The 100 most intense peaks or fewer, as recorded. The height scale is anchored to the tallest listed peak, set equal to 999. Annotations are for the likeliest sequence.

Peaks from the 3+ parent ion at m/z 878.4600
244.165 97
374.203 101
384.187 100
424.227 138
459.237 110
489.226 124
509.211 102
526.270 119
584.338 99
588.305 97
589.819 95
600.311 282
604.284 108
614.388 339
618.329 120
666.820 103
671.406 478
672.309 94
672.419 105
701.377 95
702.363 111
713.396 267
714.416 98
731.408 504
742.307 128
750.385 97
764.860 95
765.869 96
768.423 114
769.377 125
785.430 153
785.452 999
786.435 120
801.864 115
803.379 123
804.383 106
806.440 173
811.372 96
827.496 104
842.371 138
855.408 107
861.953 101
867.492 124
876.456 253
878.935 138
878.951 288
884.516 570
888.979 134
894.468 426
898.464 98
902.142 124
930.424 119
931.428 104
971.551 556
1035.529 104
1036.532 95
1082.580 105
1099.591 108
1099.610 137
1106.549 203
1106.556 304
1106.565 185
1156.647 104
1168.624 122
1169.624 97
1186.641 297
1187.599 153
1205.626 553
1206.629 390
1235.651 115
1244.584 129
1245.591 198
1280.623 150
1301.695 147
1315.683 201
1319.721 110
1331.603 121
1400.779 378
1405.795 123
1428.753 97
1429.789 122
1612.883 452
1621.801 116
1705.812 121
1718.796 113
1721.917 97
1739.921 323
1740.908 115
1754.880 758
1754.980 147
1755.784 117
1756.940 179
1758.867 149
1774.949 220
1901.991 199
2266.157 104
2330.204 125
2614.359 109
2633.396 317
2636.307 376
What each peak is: y(6) = 614.388; y(7) +G = 671.406; y(8) +N = 785.452; y(9) +V = 884.516; y(10) +S = 971.551; y(11) +Q = 1099.610; y(12) +S = 1186.641; y(13) +E = 1315.683; y(14) +I = 1428.753; y(17) +PDV = 1739.921; b(6) = 618.329; b(7) +I = 731.408; b(8) +Y = 894.468; b(10) +PD = 1106.549; b(11) +V = 1205.626; y(8)-NH3 = 768.423; y(9)-NH3 = 867.492; y(11)-NH3 = 1082.580; y(12)-H2O = 1168.624; y(17)-H2O = 1721.917; y(17)-NH3++ = 861.953; b(6)-H2O = 600.311; b(7)-H2O = 713.396; b(8)-H2O = 876.456; b(11)-H2O = 1187.599; b(12)-NH3 = 1301.695; precursor = 2633.396; y(12)-H2O isotope = 1169.624; b(11) isotope = 1206.629
Putative peptide: FLAQGTIYPDVIESQSVNGPSAVIK
Confidence in the match: probable
Mods: none
Chemical formula: C119H189N29O38
Calculated mass: 2632.3748 Da
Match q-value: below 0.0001
Source protein: GMP synthase [glutamine-hydrolyzing] (guaA, A0A3M7LCH9)
Location: 316-340
Organism: Chryseobacterium nematophagum

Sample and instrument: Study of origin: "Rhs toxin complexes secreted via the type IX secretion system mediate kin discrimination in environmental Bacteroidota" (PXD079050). Species of origin: Chryseobacterium nematophagum. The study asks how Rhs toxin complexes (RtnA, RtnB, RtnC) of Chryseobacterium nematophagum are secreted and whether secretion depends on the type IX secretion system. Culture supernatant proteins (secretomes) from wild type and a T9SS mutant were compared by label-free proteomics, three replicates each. Proteolysis: trypsin. Analysis was carried out on timsTOF HT.